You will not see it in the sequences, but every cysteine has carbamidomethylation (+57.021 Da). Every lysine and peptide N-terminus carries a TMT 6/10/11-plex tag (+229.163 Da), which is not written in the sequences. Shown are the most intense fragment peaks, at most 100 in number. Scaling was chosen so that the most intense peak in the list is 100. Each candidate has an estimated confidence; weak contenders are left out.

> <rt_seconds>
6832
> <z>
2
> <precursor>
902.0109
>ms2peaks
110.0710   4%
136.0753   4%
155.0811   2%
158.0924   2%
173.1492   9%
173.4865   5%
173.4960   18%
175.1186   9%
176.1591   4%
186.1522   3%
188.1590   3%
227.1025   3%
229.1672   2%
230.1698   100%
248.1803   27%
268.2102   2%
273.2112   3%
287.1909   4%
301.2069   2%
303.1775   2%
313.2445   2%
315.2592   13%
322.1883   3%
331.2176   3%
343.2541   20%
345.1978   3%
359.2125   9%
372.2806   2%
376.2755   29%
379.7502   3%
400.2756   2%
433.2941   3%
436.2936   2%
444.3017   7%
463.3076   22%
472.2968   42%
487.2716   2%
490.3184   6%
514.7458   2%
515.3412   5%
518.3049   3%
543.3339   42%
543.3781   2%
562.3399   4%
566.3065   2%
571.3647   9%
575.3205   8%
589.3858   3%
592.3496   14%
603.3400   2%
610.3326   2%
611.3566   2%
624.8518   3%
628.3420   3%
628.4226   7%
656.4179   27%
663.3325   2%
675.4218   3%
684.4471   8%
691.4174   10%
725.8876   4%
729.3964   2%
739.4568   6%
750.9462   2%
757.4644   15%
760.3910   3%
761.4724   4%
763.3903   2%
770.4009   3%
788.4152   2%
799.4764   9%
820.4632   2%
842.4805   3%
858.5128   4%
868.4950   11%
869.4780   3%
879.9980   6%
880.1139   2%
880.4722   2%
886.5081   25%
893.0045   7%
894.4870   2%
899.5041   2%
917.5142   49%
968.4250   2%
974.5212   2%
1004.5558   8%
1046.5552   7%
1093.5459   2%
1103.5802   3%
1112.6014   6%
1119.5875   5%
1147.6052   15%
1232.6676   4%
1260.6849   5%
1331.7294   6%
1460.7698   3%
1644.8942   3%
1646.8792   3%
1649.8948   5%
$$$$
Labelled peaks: 376.2755 [y1 +K], 463.3076 [y2 +S], 592.3496 [y3 +E], 691.4174 [y4 +V], 820.4632 [y5 +E], 917.5142 [y6 +P], 1046.5552 [y7 +E], 1147.6052 [y8 +T], 1260.6849 [y9 +I], 1331.7294 [y10 +A], 1460.7698 [y11 +E], 343.2541 [b1 +L], 472.2968 [b2 +E], 543.3339 [b3 +A], 656.4179 [b4 +I], 757.4644 [b5 +T], 886.5081 [b6 +E], 1112.6014 [b8 +PE], 575.3205 [y3-NH3], 899.5041 [y6-H2O], 739.4568 [b5-H2O], 868.4950 [b6-H2O], 315.2592 [a1], 444.3017 [a2], 515.3412 [a3], 628.4226 [a4], 858.5128 [a6], 893.0045 [prec-H2O^2], 227.1025 [EP internal], 230.1698 [cleaved tag]
Ranked matches:
1. LEAITEPEVESK (prob. 99%)
Mods: only the fixed ones | Molecular formula: C74[13C]8H137N15[15N]2O27 | Calculated mass: 1802.0079 Da | Share of listed intensity explained: 64%

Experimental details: Taxonomy: Sus scrofa domesticus. Sample conditions: strain: Large White; material: myocardial tissue. Digest: trypsin. Mass spectrometer Orbitrap Fusion, fragmentation HCD.